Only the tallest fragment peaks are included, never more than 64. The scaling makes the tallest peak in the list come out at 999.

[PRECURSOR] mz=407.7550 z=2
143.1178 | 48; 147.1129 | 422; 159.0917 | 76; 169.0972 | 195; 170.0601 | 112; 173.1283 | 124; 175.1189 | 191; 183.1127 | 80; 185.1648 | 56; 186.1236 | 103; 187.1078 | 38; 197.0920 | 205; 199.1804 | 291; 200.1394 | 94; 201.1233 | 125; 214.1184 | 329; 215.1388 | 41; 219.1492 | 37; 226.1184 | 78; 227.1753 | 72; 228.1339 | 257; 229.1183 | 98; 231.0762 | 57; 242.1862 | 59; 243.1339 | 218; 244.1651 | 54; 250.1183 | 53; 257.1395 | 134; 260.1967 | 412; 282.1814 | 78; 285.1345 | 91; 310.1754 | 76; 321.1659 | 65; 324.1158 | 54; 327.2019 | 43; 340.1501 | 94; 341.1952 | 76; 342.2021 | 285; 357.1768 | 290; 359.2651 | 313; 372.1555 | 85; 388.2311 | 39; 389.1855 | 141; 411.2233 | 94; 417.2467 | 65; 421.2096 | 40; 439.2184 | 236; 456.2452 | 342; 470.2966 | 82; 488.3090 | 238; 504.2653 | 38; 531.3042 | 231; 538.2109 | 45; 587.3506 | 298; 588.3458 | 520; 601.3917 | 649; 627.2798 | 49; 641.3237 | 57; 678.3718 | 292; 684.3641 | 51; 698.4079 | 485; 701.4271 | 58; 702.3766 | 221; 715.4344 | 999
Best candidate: VNLEVIK
Match confidence: very strong, 99%
Modified residues: none | Monoisotopic mass: 813.4960 Da | Mass error: -0.7 ppm | Matched intensity: 59% | Protein: Serine/arginine repetitive matrix protein 1 (Srrm1, Q52KI8) | Order not shown by the fragments: none
Interpreted peaks:
| m/z | ion |
|---|---|
| 147.1129 | y(1) |
| 260.1967 | y(2) |
| 359.2651 | y(3) |
| 488.3090 | y(4) |
| 601.3917 | y(5) |
| 715.4344 | y(6) |
| 214.1184 | b(2) |
| 327.2019 | b(3) |
| 456.2452 | b(4) |
| 242.1862 | y(2)-H2O |
| 470.2966 | y(4)-H2O |
| 698.4079 | y(6)-NH3 |
| 197.0920 | b(2)-NH3 |
| 310.1754 | b(3)-NH3 |
| 439.2184 | b(4)-NH3 |
| 186.1236 | a(2) |
| 200.1394 | internal NL-CO |
| 201.1233 | internal EV-CO |
| 215.1388 | internal LE-CO |
| 228.1339 | internal NL |
| 229.1183 | internal EV |
| 243.1339 | internal LE |
| 342.2021 | internal LEV |
| 357.1768 | internal NLE |

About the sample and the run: The sample analysed here came from Mus musculus. The digest was prepared with trypsin. Fragmentation was carried out by HCD.